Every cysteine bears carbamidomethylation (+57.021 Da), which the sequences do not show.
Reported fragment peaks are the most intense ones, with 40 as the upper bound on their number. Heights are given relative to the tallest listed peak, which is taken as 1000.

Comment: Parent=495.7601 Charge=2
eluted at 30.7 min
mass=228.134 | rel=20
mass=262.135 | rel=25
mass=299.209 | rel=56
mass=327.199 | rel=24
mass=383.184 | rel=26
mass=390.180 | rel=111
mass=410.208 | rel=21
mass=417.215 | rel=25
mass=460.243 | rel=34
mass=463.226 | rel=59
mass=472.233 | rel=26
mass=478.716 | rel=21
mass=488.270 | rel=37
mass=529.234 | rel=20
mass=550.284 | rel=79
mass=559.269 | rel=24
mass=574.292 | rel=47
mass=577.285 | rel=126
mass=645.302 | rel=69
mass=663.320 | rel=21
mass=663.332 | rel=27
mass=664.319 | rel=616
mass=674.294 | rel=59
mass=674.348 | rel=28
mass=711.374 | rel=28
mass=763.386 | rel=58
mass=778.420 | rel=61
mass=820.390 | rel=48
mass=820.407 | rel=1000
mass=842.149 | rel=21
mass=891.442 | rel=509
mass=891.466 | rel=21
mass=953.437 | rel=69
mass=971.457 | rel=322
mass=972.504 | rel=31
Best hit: VAGVSSVEDK (confidence 99%)
Monoisotopic mass: 989.5029 Da; Matched intensity: 67%; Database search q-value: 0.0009; Termini: one end was not made by the enzyme; Order not fixed by the main ion series: S6-E8, D9-K10
Peak annotations:
- 228.13: b3
- 262.14: y2
- 299.21: a4
- 327.20: b4
- 472.23: y4-H2O
- 559.27: y5-H2O
- 577.29: y5
- 664.32: y6
- 711.37: b8-H2O
- 763.39: y7
- 820.41: y8
- 891.44: y9

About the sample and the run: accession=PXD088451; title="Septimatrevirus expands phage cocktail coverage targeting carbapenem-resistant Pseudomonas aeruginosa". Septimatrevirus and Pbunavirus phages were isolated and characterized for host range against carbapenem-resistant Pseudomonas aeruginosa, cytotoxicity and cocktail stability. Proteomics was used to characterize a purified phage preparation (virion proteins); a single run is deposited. Enzymatic digestion was performed using trypsin. Data were collected on timsTOF HT.